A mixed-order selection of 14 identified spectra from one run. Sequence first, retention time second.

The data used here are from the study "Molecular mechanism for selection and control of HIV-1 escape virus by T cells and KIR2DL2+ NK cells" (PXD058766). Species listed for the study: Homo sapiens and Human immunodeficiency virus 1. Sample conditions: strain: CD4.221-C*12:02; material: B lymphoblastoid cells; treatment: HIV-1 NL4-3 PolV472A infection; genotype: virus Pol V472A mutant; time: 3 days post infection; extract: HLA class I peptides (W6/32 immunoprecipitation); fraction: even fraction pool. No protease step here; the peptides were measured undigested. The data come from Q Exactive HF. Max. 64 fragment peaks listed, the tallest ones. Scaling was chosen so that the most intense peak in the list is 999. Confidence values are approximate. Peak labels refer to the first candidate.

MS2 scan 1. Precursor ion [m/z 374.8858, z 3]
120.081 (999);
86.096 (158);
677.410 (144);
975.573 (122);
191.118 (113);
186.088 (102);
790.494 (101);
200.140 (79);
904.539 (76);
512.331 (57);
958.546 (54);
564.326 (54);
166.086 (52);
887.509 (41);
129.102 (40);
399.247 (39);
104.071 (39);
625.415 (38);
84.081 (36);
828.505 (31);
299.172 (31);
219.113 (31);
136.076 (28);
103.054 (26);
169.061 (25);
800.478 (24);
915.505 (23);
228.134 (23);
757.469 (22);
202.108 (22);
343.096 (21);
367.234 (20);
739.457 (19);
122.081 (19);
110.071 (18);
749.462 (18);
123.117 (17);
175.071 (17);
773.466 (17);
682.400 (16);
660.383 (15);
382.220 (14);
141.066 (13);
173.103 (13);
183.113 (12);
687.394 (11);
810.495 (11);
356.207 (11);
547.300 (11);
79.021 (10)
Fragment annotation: [(166.086, "y1+ +F"), (564.326, "y4+ +RNK"), (677.410, "y5+ +I"), (790.494, "y6+ +L"), (904.539, "y7+ +N"), (975.573, "y8+ +A"), (219.113, "b2+ +FA"), (547.300, "y4-NH3+"), (660.383, "y5-NH3+"), (773.466, "y6-NH3+"), (887.509, "y7-NH3+"), (958.546, "y8-NH3+"), (191.118, "a2+"), (186.088, "internal AN"), (200.140, "internal NL-CO"), (228.134, "internal NL"), (299.172, "internal ANL"), (399.247, "internal RNK"), (512.331, "internal IRNK"), (84.081, "Imm-K-NH3"), (86.096, "Imm-L/I"), (120.081, "Imm-F")]
Candidate peptides:
- FANLIRNKF | confident, 99%
Eluted at 49.1 min

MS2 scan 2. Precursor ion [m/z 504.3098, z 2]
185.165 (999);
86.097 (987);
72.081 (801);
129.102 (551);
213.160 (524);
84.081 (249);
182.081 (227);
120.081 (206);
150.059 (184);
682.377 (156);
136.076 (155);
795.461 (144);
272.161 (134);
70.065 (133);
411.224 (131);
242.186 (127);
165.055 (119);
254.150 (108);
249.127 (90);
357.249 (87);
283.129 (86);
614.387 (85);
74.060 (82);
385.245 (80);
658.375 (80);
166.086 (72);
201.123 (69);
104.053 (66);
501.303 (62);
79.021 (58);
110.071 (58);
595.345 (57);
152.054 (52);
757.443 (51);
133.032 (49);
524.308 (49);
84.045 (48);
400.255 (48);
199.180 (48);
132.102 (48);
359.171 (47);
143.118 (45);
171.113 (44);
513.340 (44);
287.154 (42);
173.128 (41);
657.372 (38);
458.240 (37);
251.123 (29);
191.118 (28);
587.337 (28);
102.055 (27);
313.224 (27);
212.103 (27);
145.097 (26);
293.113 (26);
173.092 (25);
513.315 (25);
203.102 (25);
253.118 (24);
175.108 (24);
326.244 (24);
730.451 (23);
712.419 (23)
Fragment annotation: [(182.081, "y1+ +Y"), (283.129, "y2+ +T"), (411.224, "y3+ +K"), (524.308, "y4+ +L"), (595.345, "y5+ +A"), (682.377, "y6+ +S"), (795.461, "y7+ +I"), (213.160, "b2+ +VI"), (326.244, "b3+ +I"), (185.165, "a2+"), (173.128, "internal IS-CO"), (201.123, "internal IS"), (242.186, "internal LK"), (254.150, "internal ISA-H2O"), (272.161, "internal ISA"), (313.224, "internal ALK"), (385.245, "internal IISA"), (400.255, "internal SALK"), (72.081, "Imm-V"), (74.060, "Imm-T"), (84.081, "Imm-K-NH3"), (86.097, "Imm-L/I"), (136.076, "Imm-Y")]
Candidate peptides:
- VIISALKTY | confident, 99%
Eluted at 56.1 min

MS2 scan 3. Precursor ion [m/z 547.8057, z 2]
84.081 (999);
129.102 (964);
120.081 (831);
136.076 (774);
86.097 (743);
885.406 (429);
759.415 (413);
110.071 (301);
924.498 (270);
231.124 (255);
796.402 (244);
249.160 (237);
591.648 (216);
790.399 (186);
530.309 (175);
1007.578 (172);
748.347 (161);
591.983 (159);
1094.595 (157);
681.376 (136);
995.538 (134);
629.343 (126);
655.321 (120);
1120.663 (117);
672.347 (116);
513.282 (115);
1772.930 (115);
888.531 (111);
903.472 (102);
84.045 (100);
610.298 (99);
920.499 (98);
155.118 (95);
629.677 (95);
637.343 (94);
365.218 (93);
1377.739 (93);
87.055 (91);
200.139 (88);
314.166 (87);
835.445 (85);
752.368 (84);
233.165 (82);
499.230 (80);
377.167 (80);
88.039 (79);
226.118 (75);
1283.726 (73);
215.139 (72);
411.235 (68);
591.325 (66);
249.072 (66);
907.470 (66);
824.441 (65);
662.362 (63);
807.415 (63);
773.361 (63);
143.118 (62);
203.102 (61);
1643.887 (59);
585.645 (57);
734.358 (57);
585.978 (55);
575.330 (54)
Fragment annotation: [(681.376, "y5+"), (796.402, "y6+ +D"), (924.498, "y7+ +K"), (995.538, "y8+ +A"), (907.470, "y7-NH3+"), (143.118, "a2+"), (84.081, "Imm-K-NH3"), (86.097, "Imm-L/I"), (88.039, "Imm-D"), (136.076, "Imm-Y")]
Candidate peptides:
- VAKDYVRLM | confident, 99%
Probably mixed in: KKGNFNYIEFTRILKHGAKDKDD, charge 5, m/z 548.29; its peaks: y2+ 249.072, y3+ 377.167, b5+ 575.330, y7+ 748.347, y8+ 885.406, y14+ 1643.887, y15+ 1772.930
Eluted at 45.9 min

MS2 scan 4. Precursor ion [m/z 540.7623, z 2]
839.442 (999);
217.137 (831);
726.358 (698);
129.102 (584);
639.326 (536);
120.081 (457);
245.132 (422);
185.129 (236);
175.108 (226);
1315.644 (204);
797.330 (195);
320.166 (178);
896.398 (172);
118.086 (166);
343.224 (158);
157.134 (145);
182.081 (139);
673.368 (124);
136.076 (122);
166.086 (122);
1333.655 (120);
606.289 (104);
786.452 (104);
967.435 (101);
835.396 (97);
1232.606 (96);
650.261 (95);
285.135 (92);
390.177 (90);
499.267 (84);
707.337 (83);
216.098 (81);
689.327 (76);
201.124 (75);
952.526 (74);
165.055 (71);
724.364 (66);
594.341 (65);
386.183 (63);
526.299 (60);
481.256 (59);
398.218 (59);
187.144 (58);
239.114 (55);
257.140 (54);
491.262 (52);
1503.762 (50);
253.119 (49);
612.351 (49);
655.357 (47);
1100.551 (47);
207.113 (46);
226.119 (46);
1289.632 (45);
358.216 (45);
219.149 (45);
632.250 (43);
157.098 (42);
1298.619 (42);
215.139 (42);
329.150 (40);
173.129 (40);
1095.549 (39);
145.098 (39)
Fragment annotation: [(166.086, "y1+ +F"), (253.119, "y2+ +S"), (390.177, "y3+ +H"), (650.261, "y5+ +ME"), (797.330, "y6+ +F"), (896.398, "y7+ +V"), (967.435, "y8+ +A"), (185.129, "b2+ +IA"), (632.250, "y5-H2O+"), (157.134, "a2+"), (120.081, "Imm-F")]
Candidate peptides:
- IAVFMEHSF | confident, 99%
Eluted at 64.4 min

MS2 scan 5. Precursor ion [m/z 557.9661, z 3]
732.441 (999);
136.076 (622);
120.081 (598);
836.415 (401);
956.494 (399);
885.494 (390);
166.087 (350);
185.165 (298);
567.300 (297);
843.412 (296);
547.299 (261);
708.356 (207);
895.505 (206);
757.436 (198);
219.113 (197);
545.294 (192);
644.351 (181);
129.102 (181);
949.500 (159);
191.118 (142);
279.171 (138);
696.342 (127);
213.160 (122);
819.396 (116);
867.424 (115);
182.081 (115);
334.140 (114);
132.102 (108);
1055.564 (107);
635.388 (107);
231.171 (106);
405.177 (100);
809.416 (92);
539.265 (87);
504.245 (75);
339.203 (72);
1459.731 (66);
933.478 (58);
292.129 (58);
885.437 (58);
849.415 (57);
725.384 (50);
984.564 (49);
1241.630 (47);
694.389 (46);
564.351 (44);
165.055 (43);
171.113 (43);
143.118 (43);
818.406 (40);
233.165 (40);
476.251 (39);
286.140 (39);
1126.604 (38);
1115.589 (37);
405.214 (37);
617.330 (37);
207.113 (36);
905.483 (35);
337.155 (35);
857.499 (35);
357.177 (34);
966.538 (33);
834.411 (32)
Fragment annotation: [(567.300, "y5+"), (696.342, "y6+ +E"), (843.412, "y7+ +F"), (956.494, "y8+ +L"), (1055.564, "y9+ +V"), (1126.604, "y10+ +A"), (1241.630, "y11+ +D"), (1459.731, "y13+ +AF"), (213.160, "b2+ +IV"), (617.330, "b6+"), (185.165, "a2+"), (286.140, "internal DAV"), (334.140, "internal AFD"), (405.177, "internal AFDA"), (120.081, "Imm-F")]
Candidate peptides:
- IVAFDAVLFEPSRHA | confident, 99%
Probably mixed in: FAYPAIRYL, charge 2, m/z 557.31; its peaks: y1+ 132.102, b2+ 219.113, y4+ 564.351, y5+ 635.388, y6+ 732.441, y7+ 895.505, y8+ 966.538
Eluted at 68.1 min

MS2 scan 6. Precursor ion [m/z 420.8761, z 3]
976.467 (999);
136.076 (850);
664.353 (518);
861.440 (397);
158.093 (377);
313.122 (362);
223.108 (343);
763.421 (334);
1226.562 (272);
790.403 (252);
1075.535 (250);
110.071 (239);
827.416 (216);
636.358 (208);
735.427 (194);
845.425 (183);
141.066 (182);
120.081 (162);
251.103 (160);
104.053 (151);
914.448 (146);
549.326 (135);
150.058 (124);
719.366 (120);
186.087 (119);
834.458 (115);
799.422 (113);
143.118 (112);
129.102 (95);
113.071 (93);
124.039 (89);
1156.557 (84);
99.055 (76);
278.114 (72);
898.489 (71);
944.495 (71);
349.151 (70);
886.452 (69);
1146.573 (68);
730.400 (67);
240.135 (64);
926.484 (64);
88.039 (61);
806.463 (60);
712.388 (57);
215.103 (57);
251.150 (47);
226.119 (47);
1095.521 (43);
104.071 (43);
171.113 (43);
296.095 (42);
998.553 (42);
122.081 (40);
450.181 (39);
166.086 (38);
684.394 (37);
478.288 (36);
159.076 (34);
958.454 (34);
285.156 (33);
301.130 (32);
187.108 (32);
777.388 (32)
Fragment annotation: [(150.058, "y1+ +M"), (313.122, "y2+ +Y"), (450.181, "y3+ +H"), (719.366, "y5+ +RL"), (790.403, "y6+ +A"), (861.440, "y7+ +A"), (976.467, "y8+ +D"), (1075.535, "y9+ +V"), (1146.573, "y10+ +A"), (186.087, "b2+ +NA"), (285.156, "b3+ +V"), (958.454, "y8-H2O+"), (158.093, "a2+"), (143.118, "internal AV-CO"), (171.113, "internal AV"), (187.108, "internal VD-CO"), (215.103, "internal VD"), (251.150, "internal LH"), (301.130, "internal HY"), (478.288, "internal ARLH"), (88.039, "Imm-D"), (104.053, "Imm-M"), (110.071, "Imm-H"), (136.076, "Imm-Y")]
Candidate peptides:
- NAVDAARLHYM | confident, 99%
Eluted at 47.0 min

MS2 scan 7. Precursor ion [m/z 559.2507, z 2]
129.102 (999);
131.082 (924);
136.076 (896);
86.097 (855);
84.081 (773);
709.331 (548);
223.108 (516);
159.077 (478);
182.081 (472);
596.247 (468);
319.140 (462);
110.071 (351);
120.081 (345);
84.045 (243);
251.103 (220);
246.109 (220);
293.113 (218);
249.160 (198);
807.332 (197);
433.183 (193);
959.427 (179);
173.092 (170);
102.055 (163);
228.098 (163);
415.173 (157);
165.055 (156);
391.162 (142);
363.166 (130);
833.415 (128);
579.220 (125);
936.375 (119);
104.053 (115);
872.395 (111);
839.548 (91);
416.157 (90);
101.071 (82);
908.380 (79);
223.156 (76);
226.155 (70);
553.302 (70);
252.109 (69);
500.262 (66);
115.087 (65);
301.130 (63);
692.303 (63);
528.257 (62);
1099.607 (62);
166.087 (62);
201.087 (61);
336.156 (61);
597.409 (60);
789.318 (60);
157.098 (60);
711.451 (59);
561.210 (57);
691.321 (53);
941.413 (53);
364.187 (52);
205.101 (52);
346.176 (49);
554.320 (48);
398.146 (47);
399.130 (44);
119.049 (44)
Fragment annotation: [(182.081, "y1+ +Y"), (319.140, "y2+ +H"), (433.183, "y3+ +N"), (596.247, "y4+ +Y"), (709.331, "y5+ +I"), (872.395, "y6+ +Y"), (959.427, "y7+ +S"), (159.077, "b2+ +SA"), (246.109, "b3+ +S"), (301.130, "y2-H2O+"), (415.173, "y3-H2O+"), (416.157, "y3-NH3+"), (579.220, "y4-NH3+"), (692.303, "y5-NH3+"), (941.413, "y7-H2O+"), (228.098, "b3-H2O+"), (391.162, "b4-H2O+"), (131.082, "a2+"), (223.108, "internal SY-CO"), (251.103, "internal SY"), (252.109, "internal NH"), (346.176, "internal SYI-H2O"), (364.187, "internal SYI"), (528.257, "internal IYNH"), (86.097, "Imm-L/I"), (110.071, "Imm-H"), (136.076, "Imm-Y")]
Candidate peptides:
- SASYIYNHY | confident, 99%
Eluted at 46.3 min

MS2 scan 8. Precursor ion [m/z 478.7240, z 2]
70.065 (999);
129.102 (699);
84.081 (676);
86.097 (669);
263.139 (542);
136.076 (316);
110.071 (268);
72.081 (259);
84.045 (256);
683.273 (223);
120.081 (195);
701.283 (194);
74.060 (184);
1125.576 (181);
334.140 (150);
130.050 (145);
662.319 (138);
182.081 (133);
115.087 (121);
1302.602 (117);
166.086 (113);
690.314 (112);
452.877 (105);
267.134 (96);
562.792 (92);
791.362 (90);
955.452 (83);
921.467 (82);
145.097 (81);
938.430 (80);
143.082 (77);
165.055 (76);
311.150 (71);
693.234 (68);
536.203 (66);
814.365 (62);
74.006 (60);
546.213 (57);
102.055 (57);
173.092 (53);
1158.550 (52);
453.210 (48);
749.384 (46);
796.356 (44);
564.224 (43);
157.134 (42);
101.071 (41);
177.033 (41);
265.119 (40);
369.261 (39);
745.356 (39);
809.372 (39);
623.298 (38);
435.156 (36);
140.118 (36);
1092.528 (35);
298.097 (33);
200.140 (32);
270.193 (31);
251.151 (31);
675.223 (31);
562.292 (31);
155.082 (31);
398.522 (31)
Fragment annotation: [(166.086, "y1+ +F"), (267.134, "y2+ +T"), (564.224, "y5+ +CGH"), (701.283, "y6+ +H"), (814.365, "y7+ +I"), (143.082, "b2+ +AA"), (690.314, "b7+"), (791.362, "b8+ +T"), (546.213, "y5-H2O+"), (683.273, "y6-H2O+"), (796.356, "y7-H2O+"), (115.087, "a2+"), (662.319, "a7+"), (298.097, "internal HCG"), (435.156, "internal HCGH"), (74.060, "Imm-T"), (86.097, "Imm-L/I"), (110.071, "Imm-H"), (120.081, "Imm-F")]
Candidate peptides:
- AAIHCGHTF | confident, 99%
Eluted at 35.6 min

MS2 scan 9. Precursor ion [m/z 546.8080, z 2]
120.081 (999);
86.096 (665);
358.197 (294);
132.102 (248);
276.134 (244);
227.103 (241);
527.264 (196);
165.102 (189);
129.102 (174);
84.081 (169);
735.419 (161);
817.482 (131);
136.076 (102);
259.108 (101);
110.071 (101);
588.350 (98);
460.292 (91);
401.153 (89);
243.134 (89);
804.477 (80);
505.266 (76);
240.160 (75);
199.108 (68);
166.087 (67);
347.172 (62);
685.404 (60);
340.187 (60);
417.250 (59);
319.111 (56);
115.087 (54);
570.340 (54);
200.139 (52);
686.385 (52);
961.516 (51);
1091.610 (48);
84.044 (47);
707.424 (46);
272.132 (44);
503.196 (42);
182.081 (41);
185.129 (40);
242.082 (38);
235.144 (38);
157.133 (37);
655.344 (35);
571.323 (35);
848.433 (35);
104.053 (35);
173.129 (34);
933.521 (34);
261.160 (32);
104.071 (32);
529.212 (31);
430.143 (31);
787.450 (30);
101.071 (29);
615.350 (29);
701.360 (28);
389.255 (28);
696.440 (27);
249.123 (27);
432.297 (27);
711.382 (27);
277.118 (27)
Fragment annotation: [(132.102, "y1+ +I"), (358.197, "y3+ +PE"), (505.266, "y4+ +F"), (817.482, "y7+ +AKI"), (276.134, "b2+ +FQ"), (347.172, "b3+ +A"), (588.350, "b5+ +KI"), (735.419, "b6+ +F"), (961.516, "b8+ +PE"), (243.134, "y2-H2O+"), (340.187, "y3-H2O+"), (259.108, "b2-NH3+"), (570.340, "b5-H2O+"), (571.323, "b5-NH3+"), (707.424, "a6+"), (933.521, "a8+"), (199.108, "internal PE-CO"), (200.139, "internal AK"), (227.103, "internal PE"), (261.160, "internal IF"), (389.255, "internal KIF"), (460.292, "internal AKIF"), (84.044, "Imm-E-H2O"), (84.081, "Imm-K-NH3"), (86.096, "Imm-L/I"), (101.071, "Imm-Q"), (120.081, "Imm-F")]
Candidate peptides:
- FQAKIFPEI | confident, 99%
Eluted at 67.3 min

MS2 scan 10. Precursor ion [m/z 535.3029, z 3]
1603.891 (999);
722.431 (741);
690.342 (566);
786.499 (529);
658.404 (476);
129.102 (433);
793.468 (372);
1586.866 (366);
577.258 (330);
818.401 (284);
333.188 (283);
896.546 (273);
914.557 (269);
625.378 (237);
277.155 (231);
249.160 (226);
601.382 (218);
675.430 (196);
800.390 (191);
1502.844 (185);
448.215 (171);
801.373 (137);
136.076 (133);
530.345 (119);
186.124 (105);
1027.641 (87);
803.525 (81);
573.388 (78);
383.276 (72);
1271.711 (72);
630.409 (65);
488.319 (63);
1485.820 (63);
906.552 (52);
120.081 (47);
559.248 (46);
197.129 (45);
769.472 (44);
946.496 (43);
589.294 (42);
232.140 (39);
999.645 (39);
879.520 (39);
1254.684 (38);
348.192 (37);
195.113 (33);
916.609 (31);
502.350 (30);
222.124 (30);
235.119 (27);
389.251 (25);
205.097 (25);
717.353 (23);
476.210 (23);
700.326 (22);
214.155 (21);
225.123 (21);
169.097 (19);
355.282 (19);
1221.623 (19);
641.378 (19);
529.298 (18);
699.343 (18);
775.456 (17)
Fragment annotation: [(333.188, "y3+ +GRT"), (448.215, "y4+ +D"), (577.258, "y5+ +E"), (690.342, "y6+ +L"), (818.401, "y7+ +Q"), (946.496, "y8+ +K"), (1221.623, "y11+ +FAG"), (383.276, "b3+ +RLI"), (530.345, "b4+ +F"), (601.382, "b5+ +A"), (658.404, "b6+ +G"), (786.499, "b7+ +K"), (914.557, "b8+ +Q"), (1027.641, "b9+ +L"), (1271.711, "b11+ +ED"), (559.248, "y5-H2O+"), (800.390, "y7-H2O+"), (801.373, "y7-NH3+"), (641.378, "b6-NH3+"), (769.472, "b7-NH3+"), (896.546, "b8-H2O+"), (1254.684, "b11-NH3+"), (355.282, "a3+"), (502.350, "a4+"), (573.388, "a5+"), (630.409, "a6+"), (999.645, "a9+"), (529.298, "precursor-H2O+++"), (1603.891, "precursor+"), (186.124, "internal GK"), (120.081, "Imm-F")]
Candidate peptides:
- RLIFAGKQLEDGRT | confident, 99%
Eluted at 42.3 min

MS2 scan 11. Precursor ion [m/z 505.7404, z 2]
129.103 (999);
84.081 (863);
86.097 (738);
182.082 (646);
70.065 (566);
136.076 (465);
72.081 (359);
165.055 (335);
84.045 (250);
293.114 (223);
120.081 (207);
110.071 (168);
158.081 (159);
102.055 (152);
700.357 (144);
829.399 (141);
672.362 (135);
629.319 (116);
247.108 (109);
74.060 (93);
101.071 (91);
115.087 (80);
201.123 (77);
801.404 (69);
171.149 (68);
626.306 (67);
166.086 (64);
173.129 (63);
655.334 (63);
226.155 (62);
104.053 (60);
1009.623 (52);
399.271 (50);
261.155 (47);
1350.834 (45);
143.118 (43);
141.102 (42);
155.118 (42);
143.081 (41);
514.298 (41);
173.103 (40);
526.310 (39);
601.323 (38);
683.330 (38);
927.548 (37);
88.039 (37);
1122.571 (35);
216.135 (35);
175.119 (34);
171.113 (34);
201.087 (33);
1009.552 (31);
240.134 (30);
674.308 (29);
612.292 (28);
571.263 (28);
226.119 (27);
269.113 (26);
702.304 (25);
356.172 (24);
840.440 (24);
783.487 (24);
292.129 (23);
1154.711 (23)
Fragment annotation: [(182.082, "y1+ +Y"), (143.081, "b2+ +AA"), (526.310, "b5+ +RLN"), (629.319, "b6+ +C"), (700.357, "b7+ +A"), (829.399, "b8+ +E"), (293.114, "y2-H2O+"), (612.292, "b6-NH3+"), (683.330, "b7-NH3+"), (115.087, "a2+"), (601.323, "a6+"), (672.362, "a7+"), (801.404, "a8+"), (84.045, "Imm-E-H2O"), (86.097, "Imm-L/I"), (102.055, "Imm-E"), (136.076, "Imm-Y")]
Candidate peptides:
- AARLNCAEY | confident, 99%
Eluted at 40.9 min

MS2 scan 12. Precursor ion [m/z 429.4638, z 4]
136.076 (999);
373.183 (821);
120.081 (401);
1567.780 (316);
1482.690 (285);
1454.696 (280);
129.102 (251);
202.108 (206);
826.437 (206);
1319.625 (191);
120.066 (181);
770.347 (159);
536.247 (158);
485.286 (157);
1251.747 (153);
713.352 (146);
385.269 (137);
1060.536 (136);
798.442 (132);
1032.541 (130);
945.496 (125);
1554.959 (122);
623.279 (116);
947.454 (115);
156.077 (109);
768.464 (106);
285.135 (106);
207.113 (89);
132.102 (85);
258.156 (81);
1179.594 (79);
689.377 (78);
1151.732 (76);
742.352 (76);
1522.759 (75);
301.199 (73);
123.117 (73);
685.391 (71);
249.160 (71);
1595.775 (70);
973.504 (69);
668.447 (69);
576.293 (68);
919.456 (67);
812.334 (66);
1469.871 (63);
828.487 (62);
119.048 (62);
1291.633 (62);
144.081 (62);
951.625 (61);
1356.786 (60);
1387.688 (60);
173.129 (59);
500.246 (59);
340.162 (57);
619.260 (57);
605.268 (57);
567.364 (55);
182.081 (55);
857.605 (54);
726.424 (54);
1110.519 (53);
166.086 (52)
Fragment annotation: [(120.066, "y1+ +T"), (945.496, "y7+"), (1179.594, "y9+ +SF"), (258.156, "b2+ +RT"), (373.183, "b3+ +D"), (536.247, "b4+ +Y"), (623.279, "b5+ +S"), (770.347, "b6+ +F"), (1319.625, "b10+"), (1482.690, "b11+ +Y"), (1595.775, "b12+ +L"), (605.268, "b5-H2O+"), (742.352, "a6+"), (1291.633, "a10+"), (1454.696, "a11+"), (1567.780, "a12+"), (285.135, "internal FH"), (576.293, "internal KFHY"), (120.081, "Imm-F"), (136.076, "Imm-Y")]
Candidate peptides:
- RTDYSFHKFHYLT | confident, 99%
Eluted at 44.5 min

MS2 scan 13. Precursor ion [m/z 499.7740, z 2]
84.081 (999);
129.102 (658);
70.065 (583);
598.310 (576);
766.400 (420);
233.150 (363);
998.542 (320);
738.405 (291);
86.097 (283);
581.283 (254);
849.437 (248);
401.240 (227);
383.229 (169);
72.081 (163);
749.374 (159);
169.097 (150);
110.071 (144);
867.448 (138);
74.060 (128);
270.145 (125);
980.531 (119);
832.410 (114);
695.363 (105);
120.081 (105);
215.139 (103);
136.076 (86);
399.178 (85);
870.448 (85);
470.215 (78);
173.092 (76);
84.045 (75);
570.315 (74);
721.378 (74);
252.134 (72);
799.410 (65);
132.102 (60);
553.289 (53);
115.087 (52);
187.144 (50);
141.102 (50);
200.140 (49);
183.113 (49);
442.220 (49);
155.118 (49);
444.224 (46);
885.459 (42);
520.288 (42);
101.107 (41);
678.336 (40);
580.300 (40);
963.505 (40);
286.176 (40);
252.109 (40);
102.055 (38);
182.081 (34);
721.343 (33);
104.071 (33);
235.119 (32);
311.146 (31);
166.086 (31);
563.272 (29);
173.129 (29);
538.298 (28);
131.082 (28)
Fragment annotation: [(132.102, "y1+ +L"), (233.150, "y2+ +T"), (401.240, "y4+ +PA"), (538.298, "y5+ +H"), (799.410, "y7+ +FN"), (870.448, "y8+ +A"), (200.140, "b2+ +KA"), (598.310, "b5+ +FNH"), (695.363, "b6+ +P"), (766.400, "b7+ +A"), (867.448, "b8+ +T"), (215.139, "y2-H2O+"), (286.176, "y3-H2O+"), (383.229, "y4-H2O+"), (520.288, "y5-H2O+"), (183.113, "b2-NH3+"), (444.224, "b4-NH3+"), (580.300, "b5-H2O+"), (581.283, "b5-NH3+"), (678.336, "b6-NH3+"), (749.374, "b7-NH3+"), (849.437, "b8-H2O+"), (101.107, "a1+"), (570.315, "a5+"), (738.405, "a7+"), (998.542, "precursor+"), (141.102, "internal PA-CO"), (169.097, "internal PA"), (173.092, "internal AT"), (235.119, "internal HP"), (252.109, "internal NH"), (252.134, "internal PAT-H2O"), (270.145, "internal PAT"), (399.178, "internal FNH"), (470.215, "internal AFNH"), (70.065, "Imm-P"), (74.060, "Imm-T"), (84.081, "Imm-K-NH3"), (86.097, "Imm-L/I"), (110.071, "Imm-H"), (120.081, "Imm-F")]
Candidate peptides:
- KAFNHPATL | confident, 99%
Eluted at 34.6 min

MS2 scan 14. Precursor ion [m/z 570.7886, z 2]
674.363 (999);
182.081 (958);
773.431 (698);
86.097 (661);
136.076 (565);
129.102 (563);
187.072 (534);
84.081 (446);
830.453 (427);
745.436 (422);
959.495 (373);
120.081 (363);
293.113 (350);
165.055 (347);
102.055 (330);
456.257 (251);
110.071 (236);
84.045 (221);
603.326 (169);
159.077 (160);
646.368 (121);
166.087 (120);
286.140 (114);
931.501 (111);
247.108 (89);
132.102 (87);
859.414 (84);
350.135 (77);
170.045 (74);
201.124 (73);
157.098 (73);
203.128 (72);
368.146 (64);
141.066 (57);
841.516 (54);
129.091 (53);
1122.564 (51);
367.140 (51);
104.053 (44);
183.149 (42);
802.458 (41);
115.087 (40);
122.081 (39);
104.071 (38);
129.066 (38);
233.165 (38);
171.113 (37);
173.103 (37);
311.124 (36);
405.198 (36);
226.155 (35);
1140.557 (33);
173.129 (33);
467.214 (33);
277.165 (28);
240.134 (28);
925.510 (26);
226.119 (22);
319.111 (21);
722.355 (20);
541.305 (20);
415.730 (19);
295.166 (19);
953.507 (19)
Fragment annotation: [(182.081, "y1+ +Y"), (311.124, "y2+ +E"), (368.146, "y3+ +G"), (467.214, "y4+ +V"), (456.257, "b4+"), (603.326, "b5+ +F"), (674.363, "b6+ +A"), (773.431, "b7+ +V"), (830.453, "b8+ +G"), (415.730, "b8++"), (959.495, "b9+ +E"), (293.113, "y2-H2O+"), (350.135, "y3-H2O+"), (646.368, "a6+"), (745.436, "a7+"), (802.458, "a8+"), (931.501, "a9+"), (129.102, "internal VG-CO"), (157.098, "internal VG"), (159.077, "internal GE-CO"), (171.113, "internal AV"), (187.072, "internal GE"), (286.140, "internal VGE"), (84.045, "Imm-E-H2O"), (86.097, "Imm-L/I"), (102.055, "Imm-E"), (120.081, "Imm-F"), (136.076, "Imm-Y")]
Candidate peptides:
- RALDFAVGEY | confident, 99%
Eluted at 61.4 min